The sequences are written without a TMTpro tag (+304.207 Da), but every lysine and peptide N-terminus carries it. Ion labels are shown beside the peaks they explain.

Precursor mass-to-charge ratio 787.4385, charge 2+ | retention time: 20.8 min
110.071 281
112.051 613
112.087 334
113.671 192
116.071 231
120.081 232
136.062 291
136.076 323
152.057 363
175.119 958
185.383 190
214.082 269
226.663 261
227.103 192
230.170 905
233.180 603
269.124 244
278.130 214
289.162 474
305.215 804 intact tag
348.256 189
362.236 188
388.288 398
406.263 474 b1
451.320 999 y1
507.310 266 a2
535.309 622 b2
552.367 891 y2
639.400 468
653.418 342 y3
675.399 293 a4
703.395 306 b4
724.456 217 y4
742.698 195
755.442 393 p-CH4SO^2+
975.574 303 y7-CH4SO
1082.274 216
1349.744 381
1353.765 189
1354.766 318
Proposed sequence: TEPAM[+15.9949]ATTK (99%)
Molecular formula: C55[13C]14H118N12[15N]4O22S; Monoisotopic mass: 1572.8678 Da; Precursor error: -3.4 ppm; Bonds covered: 7 of 8; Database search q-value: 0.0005; Protein match: E3 ubiquitin-protein ligase RBBP6 (RBBP6, Q7Z6E9); Protein's organism: Homo sapiens; Measured neutral mass: 1572.862 Da

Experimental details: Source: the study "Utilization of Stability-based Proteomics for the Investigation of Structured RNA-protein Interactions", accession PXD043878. The analysed material came from Homo sapiens. Sample conditions: strain: LNCaP; material: nuclear lysate. Peptides were generated by digestion with trypsin. The instrument in this experiment was Orbitrap Exploris 480; ions were fragmented by HCD.